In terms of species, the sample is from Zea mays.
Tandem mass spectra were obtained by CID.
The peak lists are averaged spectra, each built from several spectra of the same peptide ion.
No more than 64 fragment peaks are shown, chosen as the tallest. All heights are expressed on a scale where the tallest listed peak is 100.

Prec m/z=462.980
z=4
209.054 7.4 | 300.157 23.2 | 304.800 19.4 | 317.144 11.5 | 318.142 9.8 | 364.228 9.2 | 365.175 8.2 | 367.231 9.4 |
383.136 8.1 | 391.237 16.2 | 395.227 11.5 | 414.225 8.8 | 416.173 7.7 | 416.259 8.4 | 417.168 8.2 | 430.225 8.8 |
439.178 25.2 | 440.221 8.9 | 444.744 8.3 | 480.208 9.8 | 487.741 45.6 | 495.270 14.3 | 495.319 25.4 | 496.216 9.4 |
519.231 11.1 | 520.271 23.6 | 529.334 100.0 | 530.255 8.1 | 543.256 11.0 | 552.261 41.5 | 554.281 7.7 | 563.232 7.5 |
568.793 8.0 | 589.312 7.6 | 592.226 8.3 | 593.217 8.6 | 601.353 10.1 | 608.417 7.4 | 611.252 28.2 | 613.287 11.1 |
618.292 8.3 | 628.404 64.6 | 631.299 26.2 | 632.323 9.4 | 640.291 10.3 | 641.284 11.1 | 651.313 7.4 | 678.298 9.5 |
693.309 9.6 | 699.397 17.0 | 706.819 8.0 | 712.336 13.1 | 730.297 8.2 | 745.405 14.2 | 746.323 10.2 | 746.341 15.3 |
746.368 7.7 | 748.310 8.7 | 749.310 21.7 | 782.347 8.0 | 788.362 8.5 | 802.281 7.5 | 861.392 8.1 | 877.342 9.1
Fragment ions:
| m/z | ion |
|---|---|
| 391.237 | y3 +MLK |
| 520.271 | y4 +E |
| 746.368 | y6 +PE |
| 364.228 | b3 +LIH |
| 495.270 | b4 +M |
| 745.405 | b6 +LH |
| 430.225 | b7^2 +N |
| 487.741 | b8^2 +D |
| 552.261 | b9^2 +E |
| 631.299 | y5-18 |
| 365.175 | y6-17^2 |
| 543.256 | b9-18^2 |
| 480.208 | int LHND |
Shortlist:
  LIHMLHNDEPEEMLK 99%
Modifications: none; Calculated mass: 1847.8910 Da; Explained intensity: 25%; Backbone bonds with an ion: 8 of 14